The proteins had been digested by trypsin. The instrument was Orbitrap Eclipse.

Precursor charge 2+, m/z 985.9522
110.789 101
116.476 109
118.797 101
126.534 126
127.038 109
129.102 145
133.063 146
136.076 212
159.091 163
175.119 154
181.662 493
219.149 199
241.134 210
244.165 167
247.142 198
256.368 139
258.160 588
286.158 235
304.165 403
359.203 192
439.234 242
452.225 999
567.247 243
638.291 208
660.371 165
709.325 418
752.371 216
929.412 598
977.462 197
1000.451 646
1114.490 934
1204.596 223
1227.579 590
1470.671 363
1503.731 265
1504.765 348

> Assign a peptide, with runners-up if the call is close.
WVGSANELNAGYAADGYGR (99%)

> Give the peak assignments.
136.08 = Imm-Y, 159.09 = Imm-W, 175.12 = y(1)+, 258.16 = a(2)+, 286.16 = b(2)+, 452.23 = y(4)+, 567.25 = y(5)+, 638.29 = y(6)+, 709.33 = y(7)+, 929.41 = y(9)+, 1000.45 = y(10)+, 1114.49 = y(11)+, 1227.58 = y(12)+, 1470.67 = y(14)+
Likely also present: VFGYPTTTEAQDSTLSPR, charge 2, m/z 985.48; its peaks: 247.14 = b(2)+, 304.17 = b(3)+, 359.20 = y(3)+, 660.37 = y(6)+, 1503.73 = y(14)+